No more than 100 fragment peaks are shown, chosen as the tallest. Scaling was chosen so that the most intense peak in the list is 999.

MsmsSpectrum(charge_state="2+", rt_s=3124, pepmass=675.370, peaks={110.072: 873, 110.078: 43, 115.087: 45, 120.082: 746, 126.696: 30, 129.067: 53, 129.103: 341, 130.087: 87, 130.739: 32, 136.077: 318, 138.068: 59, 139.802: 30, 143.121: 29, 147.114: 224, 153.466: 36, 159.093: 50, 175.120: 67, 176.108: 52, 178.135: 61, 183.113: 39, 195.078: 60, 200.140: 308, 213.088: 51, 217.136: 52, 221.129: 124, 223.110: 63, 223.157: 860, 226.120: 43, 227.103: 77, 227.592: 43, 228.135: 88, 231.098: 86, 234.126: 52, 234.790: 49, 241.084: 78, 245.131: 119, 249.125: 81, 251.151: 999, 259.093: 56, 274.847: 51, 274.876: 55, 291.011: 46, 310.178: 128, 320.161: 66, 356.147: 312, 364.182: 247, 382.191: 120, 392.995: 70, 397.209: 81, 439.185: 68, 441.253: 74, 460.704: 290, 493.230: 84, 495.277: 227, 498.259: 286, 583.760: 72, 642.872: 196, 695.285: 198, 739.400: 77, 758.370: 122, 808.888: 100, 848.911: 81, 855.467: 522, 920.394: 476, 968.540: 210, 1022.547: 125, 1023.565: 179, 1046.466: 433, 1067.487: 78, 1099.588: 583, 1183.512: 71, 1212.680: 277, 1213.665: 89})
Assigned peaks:
110.072: immonium H
120.082: immonium F
129.103: y(1)-H2O+
130.087: y(1)-NH3+
136.077: immonium Y
147.114: y(1)+
217.136: internal LM-CO
223.157: a(2)+
245.131: internal LM
251.151: b(2)+
310.178: y(2)+
364.182: b(3)-H2O+
382.191: b(3)+
397.209: y(3)+
495.277: b(4)+
498.259: y(4)+
739.400: b(6)+
855.467: y(7)+
968.540: y(8)+
1022.547: b(9)-H2O+
1099.588: y(9)+
1212.680: y(10)+
First choice: HLMLPFITSYK
Estimated probability: 99%
PTMs: none; Monoisotopic mass: 1348.7213 Da; Matched intensity: 60%; Protein match: Erlin-2 (ERLIN2, O94905); Protein positions: 50-60; Precursor neutral mass: 1348.725 Da; Stretches of unproven order: P5-F6

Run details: In terms of species, the sample is from Homo sapiens. Fragmentation mode: HCD.